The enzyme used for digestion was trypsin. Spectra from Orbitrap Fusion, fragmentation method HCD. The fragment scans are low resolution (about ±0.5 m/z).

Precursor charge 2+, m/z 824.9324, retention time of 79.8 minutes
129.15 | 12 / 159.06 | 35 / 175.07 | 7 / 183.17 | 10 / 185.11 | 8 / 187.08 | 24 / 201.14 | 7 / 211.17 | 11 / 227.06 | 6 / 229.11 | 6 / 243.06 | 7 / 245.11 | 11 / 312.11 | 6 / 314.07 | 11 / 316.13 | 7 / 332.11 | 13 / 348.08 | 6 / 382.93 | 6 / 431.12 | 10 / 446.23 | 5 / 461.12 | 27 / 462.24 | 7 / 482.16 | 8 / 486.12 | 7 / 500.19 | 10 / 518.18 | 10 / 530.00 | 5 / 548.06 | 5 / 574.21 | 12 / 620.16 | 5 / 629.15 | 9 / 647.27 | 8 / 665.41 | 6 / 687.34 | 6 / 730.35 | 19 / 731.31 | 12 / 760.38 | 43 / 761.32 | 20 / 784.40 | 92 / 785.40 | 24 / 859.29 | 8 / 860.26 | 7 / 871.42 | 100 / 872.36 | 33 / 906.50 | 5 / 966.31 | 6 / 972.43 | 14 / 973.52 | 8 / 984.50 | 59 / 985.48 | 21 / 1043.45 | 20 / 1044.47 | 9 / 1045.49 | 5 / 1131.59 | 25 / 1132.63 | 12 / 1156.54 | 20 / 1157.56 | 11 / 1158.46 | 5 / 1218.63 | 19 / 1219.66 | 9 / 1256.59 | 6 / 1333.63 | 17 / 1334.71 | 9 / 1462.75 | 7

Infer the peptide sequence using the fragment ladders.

From precursor m/z 824.9324 and charge 2+, the neutral mass comes to 1647.850 Da.

y series, C-terminal residue first, counted from water plus a proton (19.018):
y1 175.07: +156.05 = R
y? 461.12: +286.05 = a stretch of undetermined residues
y? 574.21: +113.09 = L/I
y? 687.34: +113.13 = L/I
y? 784.40: +97.06 = P
y? 871.42: +87.02 = S
y? 984.50: +113.08 = L/I
y? 1131.59: +147.09 = F
y? 1218.63: +87.04 = S
y? 1333.63: +115.00 = D
y? 1462.75: +129.12 = E
From the last y ion to the whole peptide (MH+): 186.11 = a gap (could be W, or A + D, or E + G, or S + V, in either order)

In the b series, reading runs from the N-terminus and begins at a proton (1.007):
b? 187.08: +186.07 = a gap (could be W, or A + D, or E + G, or S + V, in either order)
b? 316.13: +129.05 = E
b? 431.12: +114.99 = D
b? 518.18: +87.06 = S

From these steps alone: <186.07>EDSFLSPLL<286.05>R. L is written for L/I.

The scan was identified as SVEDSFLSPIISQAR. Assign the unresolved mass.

186.07: SV, 186.100 by calculation
286.05: SQA, 286.128 by calculation
Peptide mass: 1647.847 Da (calculated).

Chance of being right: 0.99
Peaks accounted for: y1 175.07; y4 461.12; y5 574.21; y6 687.34; y7 784.40; y8 871.42; y9 984.50; y10 1131.59; y11 1218.63; y12 1333.63; y13 1462.75; b2 187.08; b3 316.13; b4 431.12; b5 518.18; y2-NH3 229.11; b5-H2O 500.19; b6-H2O 647.27; b7-H2O 760.38; a2 159.06; y4 13C 462.24; b7-H2O 13C 761.32; y7 13C 785.40; y8 13C 872.36; y9 13C 985.48; y10 13C 1132.63; y11 13C 1219.66; y12 13C 1334.71